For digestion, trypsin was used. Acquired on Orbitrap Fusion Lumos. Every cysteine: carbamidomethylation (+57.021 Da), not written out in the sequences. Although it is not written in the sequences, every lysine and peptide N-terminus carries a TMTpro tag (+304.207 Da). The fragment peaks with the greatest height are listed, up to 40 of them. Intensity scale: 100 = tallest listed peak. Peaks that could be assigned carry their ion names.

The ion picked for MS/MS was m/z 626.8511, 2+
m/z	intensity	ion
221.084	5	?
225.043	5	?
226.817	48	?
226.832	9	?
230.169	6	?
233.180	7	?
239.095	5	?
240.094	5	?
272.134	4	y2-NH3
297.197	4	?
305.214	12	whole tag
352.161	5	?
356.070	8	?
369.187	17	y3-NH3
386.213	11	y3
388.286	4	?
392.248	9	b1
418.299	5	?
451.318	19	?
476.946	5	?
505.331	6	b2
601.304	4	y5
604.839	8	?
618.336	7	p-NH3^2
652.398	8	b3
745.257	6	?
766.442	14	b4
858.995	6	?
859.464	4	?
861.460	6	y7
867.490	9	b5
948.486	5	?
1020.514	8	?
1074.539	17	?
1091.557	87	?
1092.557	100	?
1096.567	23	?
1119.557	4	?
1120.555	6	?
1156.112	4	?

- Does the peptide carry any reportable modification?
  No reportable modification.

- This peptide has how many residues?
  It has 8 residues.

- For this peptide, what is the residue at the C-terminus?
  Arginine, symbol R.

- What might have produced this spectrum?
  {"SLFNTPNR": "secure"}

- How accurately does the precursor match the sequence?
  With a calculated m/z of 626.8521, the error comes to -1.6 ppm.